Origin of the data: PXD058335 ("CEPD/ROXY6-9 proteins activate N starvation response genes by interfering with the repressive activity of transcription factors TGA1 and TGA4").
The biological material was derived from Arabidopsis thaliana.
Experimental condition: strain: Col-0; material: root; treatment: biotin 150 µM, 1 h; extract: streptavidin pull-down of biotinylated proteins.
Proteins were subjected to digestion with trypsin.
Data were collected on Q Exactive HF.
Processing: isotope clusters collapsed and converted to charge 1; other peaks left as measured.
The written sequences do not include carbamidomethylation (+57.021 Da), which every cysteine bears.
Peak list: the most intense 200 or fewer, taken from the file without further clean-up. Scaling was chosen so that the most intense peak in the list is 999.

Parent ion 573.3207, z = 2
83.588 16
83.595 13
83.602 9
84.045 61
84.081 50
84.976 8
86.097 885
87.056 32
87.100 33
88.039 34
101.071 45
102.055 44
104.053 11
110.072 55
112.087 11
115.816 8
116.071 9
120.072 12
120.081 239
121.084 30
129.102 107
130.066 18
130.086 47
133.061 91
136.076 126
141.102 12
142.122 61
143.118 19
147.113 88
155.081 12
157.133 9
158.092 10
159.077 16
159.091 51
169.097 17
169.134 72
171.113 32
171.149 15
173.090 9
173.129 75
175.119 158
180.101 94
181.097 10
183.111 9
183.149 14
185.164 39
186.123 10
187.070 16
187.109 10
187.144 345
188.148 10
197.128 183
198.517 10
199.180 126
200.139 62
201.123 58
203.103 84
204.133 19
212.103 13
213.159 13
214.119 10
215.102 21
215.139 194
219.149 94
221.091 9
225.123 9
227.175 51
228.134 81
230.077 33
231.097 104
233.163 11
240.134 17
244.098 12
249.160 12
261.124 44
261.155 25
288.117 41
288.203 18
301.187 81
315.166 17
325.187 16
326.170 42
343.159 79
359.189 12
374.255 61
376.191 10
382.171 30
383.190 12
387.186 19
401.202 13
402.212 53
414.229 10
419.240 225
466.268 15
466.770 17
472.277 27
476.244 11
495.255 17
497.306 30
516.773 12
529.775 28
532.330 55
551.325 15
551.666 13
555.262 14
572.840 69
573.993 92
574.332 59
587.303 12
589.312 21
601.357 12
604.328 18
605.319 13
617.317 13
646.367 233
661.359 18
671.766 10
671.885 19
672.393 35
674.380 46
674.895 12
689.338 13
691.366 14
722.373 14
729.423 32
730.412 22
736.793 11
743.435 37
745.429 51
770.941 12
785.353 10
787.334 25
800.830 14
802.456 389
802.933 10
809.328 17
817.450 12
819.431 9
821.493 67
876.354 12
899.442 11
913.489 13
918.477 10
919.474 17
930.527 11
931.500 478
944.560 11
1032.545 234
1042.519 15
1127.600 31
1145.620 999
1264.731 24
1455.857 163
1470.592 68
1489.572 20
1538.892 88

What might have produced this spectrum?
ITEGVNLPFR, probability 99%

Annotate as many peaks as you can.
86.097: immonium L/I
931.500: y8
802.456: y7
187.144: a2
120.081: immonium F
1032.545: y9
646.367: y5
419.240: y3
215.139: b2
197.128: b2-H2O
175.119: y1
231.097: internal TE
203.103: internal TE-CO
228.134: internal NL
200.139: internal NL-CO
84.045: immonium E-H2O
402.212: y3-NH3
745.429: y6
102.055: immonium E
326.170: b3-H2O
288.117: internal TEG
87.100: immonium L/I isotope
87.056: immonium N
121.084: immonium F isotope
387.186: internal TEGV
159.077: internal EG-CO
187.070: internal EG
325.187: internal NLP
913.489: y8-H2O
401.202: b4
383.190: b4-H2O
516.773: y9²⁺
112.087: immonium R-NH3
158.092: y1-NH3
186.123: internal VN-CO
214.119: internal VN
188.148: a2 isotope

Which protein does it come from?
AP-2 complex subunit mu (AP2M, O23140), residues 284 to 293.

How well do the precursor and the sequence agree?
theoretical_mz=573.3193; error=+2.4 ppm.

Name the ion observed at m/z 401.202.
m/z 401.202 is due to b4, that is, the first 4 residues (ITEG), charge 1+.

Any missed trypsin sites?
Zero missed sites.